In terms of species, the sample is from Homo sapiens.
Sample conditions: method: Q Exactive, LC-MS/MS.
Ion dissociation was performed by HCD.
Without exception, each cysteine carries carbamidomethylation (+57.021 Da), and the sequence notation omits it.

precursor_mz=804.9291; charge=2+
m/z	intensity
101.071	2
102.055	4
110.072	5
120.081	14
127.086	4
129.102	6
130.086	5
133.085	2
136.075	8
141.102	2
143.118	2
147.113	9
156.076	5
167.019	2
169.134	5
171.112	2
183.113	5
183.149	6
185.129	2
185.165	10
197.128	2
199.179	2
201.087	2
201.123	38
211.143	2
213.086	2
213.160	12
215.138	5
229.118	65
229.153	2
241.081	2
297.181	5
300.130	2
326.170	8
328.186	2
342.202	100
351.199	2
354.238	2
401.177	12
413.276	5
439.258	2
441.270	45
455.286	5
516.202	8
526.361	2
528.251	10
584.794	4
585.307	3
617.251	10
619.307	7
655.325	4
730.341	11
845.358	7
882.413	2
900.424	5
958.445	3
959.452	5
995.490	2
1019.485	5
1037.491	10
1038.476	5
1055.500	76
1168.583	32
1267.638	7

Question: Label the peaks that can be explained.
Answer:
mz,ion
110.072,Imm-H
156.076,y1
183.149,internal LP-CO
185.165,internal LV-CO
197.128,internal LT-H2O
201.123,a2
211.143,internal LP
213.160,internal LV
215.138,internal LT
229.118,b2
300.130,y3
326.170,internal PLD
342.202,b3
401.177,y4
413.276,a4
441.270,b4
516.202,y5
528.251,y10^2
584.794,y11^2
617.251,y6
655.325,internal PLDLTD
730.341,y7
845.358,y8
958.445,y9
1037.491,y10-H2O
1055.500,y10
1168.583,y11

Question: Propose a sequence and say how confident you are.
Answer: DILVLPLDLTDTGSH (0.99)

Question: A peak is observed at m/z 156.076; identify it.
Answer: At m/z 156.076: y1, corresponding to the last residue (H), charge 1+.